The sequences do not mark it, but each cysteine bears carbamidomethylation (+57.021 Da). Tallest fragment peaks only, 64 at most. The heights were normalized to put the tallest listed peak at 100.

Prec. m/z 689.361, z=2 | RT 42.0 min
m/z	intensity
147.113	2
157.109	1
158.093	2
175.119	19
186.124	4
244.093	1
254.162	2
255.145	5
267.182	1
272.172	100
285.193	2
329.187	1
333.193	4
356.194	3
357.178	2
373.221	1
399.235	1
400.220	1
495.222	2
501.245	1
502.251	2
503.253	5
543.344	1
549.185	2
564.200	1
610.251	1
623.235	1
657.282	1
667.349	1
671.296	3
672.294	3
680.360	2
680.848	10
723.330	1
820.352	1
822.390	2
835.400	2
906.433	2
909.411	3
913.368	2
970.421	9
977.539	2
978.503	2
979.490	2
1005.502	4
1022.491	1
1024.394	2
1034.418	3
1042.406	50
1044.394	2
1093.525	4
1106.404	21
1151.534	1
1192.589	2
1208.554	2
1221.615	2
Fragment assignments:
175.119,y1
373.221,y3
979.490,y9
1221.615,y11
399.235,b3
835.400,b7
906.433,b8
1005.502,b9
503.253,b9^2
157.109,y1-H2O
158.093,y1-NH3
356.194,y3-NH3
680.360,p-H2O^2
680.848,p-NH3^2
Best hit: RLESGYEAVPTR (85%); alternatively RLESGYEAVTPR (10%)
Formula: C59H96N18O20 | Explained intensity: 18% | Cleavages seen: 6 of 11 | Observed mass: 1376.707 Da | Residues whose order the peaks leave open: L2-E3, S4-E7, P10-T11

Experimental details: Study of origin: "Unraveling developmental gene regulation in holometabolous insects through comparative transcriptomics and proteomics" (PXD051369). Sample organism: Bombyx mori. Experimental condition: material: whole animal; time: pupa, day 3 post-pupation; stage: pupa. Proteins were digested with trypsin. Peptides were fragmented with HCD and the spectra were recorded on Orbitrap Exploris 480.